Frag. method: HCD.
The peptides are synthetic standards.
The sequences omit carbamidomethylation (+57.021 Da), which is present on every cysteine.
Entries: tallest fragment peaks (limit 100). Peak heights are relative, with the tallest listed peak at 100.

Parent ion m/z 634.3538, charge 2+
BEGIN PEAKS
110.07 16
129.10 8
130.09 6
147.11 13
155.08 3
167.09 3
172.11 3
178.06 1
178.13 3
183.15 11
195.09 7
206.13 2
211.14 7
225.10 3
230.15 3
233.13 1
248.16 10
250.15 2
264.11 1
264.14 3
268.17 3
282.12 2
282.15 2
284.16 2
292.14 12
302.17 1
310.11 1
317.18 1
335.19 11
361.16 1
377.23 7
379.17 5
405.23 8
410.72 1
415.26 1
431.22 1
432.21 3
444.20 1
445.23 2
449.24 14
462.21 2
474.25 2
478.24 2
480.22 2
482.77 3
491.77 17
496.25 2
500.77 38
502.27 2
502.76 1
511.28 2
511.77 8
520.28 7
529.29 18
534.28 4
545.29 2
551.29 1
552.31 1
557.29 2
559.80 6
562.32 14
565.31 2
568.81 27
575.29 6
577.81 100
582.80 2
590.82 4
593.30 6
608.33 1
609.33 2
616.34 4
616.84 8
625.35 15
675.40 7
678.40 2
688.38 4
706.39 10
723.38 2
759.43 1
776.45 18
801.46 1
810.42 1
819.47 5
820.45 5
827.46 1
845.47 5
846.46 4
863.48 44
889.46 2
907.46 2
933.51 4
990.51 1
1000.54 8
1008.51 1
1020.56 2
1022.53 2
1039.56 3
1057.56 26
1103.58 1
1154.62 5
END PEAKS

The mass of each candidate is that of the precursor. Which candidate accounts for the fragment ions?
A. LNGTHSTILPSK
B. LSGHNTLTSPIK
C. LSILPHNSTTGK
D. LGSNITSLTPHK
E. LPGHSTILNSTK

Candidate E.

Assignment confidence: 0.99
Ion assignments:
| m/z | ion |
|---|---|
| 147.11 | y1 +K |
| 248.16 | y2 +T |
| 335.19 | y3 +S |
| 449.24 | y4 +N |
| 562.32 | y5 +L |
| 675.40 | y6 +I |
| 776.45 | y7 +T |
| 863.48 | y8 +S |
| 1000.54 | y9 +H |
| 500.77 | y9^2 |
| 1057.56 | y10 +G |
| 529.29 | y10^2 |
| 1154.62 | y11 +P |
| 577.81 | y11^2 |
| 211.14 | b2 +LP |
| 268.17 | b3 +G |
| 405.23 | b4 +H |
| 593.30 | b6 +ST |
| 706.39 | b7 +I |
| 819.47 | b8 +L |
| 933.51 | b9 +N |
| 1020.56 | b10 +S |
| 129.10 | y1-18 |
| 130.09 | y1-17 |
| 230.15 | y2-18 |
| 317.18 | y3-18 |
| 431.22 | y4-18 |
| 432.21 | y4-17 |
| 545.29 | y5-17 |
| 759.43 | y7-17 |
| 845.47 | y8-18 |
| 846.46 | y8-17 |
| 491.77 | y9-18^2 |
| 1039.56 | y10-18 |
| 520.28 | y10-18^2 |
| 568.81 | y11-18^2 |
| 250.15 | b3-18 |
| 474.25 | b5-18 |
| 575.29 | b6-18 |
| 688.38 | b7-18 |
| 801.46 | b8-18 |
| 1103.58 | b11-18 |
| 183.15 | a2 |
| 377.23 | a4 |
| 565.31 | a6 |
| 678.40 | a7 |
| 625.35 | precursor-18^2 |
| 155.08 | PG internal |
| 167.09 | GH-28 internal |
| 195.09 | GH internal |
| 225.10 | HS internal |
| 264.11 | GHS-18 internal |
| 282.12 | GHS internal |
| 284.16 | STI-18 internal |
| 292.14 | PGH internal |
| 302.17 | STI internal |
| 379.17 | PGHS internal |
| 415.26 | STIL internal |
| 480.22 | PGHST internal |
| 110.07 | imm H |